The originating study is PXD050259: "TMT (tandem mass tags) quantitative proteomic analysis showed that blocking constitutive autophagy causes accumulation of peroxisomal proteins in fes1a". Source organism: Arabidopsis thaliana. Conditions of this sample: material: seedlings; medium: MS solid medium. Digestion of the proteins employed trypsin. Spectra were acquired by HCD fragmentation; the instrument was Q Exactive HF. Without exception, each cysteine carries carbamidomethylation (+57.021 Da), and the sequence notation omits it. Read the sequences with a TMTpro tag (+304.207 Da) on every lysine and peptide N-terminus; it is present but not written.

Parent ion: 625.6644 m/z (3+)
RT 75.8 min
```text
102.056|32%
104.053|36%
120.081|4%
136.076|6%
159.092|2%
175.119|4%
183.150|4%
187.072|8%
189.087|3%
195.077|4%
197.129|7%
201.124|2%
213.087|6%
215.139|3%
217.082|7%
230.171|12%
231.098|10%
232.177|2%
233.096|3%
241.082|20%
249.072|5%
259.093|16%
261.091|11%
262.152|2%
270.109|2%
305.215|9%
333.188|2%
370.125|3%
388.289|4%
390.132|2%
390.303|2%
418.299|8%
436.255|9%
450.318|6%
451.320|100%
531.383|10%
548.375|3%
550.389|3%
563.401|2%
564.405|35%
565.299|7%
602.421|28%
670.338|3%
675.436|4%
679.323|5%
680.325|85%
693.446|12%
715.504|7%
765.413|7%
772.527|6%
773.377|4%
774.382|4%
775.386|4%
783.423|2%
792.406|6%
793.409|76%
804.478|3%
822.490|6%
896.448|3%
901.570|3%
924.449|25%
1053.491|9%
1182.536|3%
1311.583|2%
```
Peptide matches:
#1 MEDLMEEEIK, probability 99%
Matched intensity: 72%
Bonds covered: 9 of 9
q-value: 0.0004
Fragment ions: [(102.056, "immonium E"), (104.053, "immonium M"), (231.098, "EE-28 internal"), (233.096, "ME-28 internal"), (241.082, "EE-18 internal"), (259.093, "EE internal"), (261.091, "ME internal"), (305.215, "cleaved tag"), (390.132, "MEE internal"), (436.255, "b1"), (451.320, "y1"), (564.405, "y2"), (565.299, "b2"), (675.436, "y3-18"), (680.325, "b3"), (693.446, "y3"), (765.413, "a4"), (793.409, "b4"), (804.478, "y4-18"), (822.490, "y4"), (896.448, "a5"), (924.449, "b5"), (1053.491, "b6"), (1182.536, "b7"), (1311.583, "b8")]